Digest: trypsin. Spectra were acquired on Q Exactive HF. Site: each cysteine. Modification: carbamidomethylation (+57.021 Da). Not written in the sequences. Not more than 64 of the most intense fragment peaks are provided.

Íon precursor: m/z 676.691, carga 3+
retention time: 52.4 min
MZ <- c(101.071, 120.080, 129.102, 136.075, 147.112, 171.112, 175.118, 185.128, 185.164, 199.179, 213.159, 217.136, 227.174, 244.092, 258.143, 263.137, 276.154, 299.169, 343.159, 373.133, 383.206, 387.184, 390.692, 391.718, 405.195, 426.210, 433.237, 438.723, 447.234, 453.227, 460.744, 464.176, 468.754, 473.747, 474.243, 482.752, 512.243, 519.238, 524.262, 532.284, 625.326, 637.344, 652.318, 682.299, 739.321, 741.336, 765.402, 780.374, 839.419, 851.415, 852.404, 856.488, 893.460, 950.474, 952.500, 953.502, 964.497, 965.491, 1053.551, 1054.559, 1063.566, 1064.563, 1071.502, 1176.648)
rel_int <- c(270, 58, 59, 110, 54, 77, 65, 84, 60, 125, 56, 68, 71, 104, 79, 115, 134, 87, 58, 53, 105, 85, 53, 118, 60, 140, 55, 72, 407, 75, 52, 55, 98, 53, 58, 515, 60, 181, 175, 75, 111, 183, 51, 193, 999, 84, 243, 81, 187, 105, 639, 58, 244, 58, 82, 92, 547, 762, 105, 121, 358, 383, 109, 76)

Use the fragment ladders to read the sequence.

The precursor at m/z 676.691 with charge 3+ has a neutral mass of 2027.051 Da.

y series, C-terminal residue first, counted from water plus a proton (19.018):
y1 147.112: +128.094 = K
y2 276.154: +129.042 = E
y3 405.195: +129.041 = E
y4 519.238: +114.043 = N
y5 682.299: +163.061 = Y
y6 739.321: +57.022 = G
y7 852.404: +113.083 = L/I
y8 965.491: +113.087 = L/I
y9 1064.563: +99.072 = V
From the last y ion to the intact peptide (MH+): 963.50 = an unresolved gap

We read the b series from the N-terminus, starting from a proton (1.007):
b? 453.227: +452.220 = an unresolved gap
b? 524.262: +71.035 = A
b? 637.344: +113.082 = L/I
b? 765.402: +128.058 = Q
b? 893.460: +128.058 = Q
b? 964.497: +71.037 = A
b? 1063.566: +99.069 = V
b? 1176.648: +113.082 = L/I

Putting the steps together: [gap 452.220]ALQQAVLLGYNEEK. This is not a full sequence. Each L may be isoleucine.

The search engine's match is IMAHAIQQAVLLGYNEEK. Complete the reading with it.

Gap 452.220 -> IMAH (452.221)
Total: 2027.051 Da calculated, 2027.051 Da from the precursor.

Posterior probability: 99%
Ions assigned: {"147.11": "y1", "276.15": "y2", "405.20": "y3", "519.24": "y4", "682.30": "y5", "739.32": "y6", "852.40": "y7", "965.49": "y8", "1064.56": "y9", "453.23": "b4", "524.26": "b5", "637.34": "b6", "765.40": "b7", "383.21": "b7++", "893.46": "b8", "447.23": "b8++", "964.50": "b9", "482.75": "b9++", "1063.57": "b10", "532.28": "b10++", "1176.65": "b11", "129.10": "y1-H2O", "258.14": "y2-H2O", "387.18": "y3-H2O", "438.72": "b8-NH3++", "473.75": "b9-H2O++", "474.24": "b9-NH3++", "217.14": "a2", "171.11": "internal AV", "185.13": "internal AI", "185.16": "internal VL-CO", "199.18": "internal LL-CO", "213.16": "internal VL", "227.17": "internal LL", "244.09": "internal NE", "299.17": "internal QAV", "373.13": "internal NEE", "464.18": "internal GYNE", "101.07": "imm. Q", "136.08": "imm. Y"}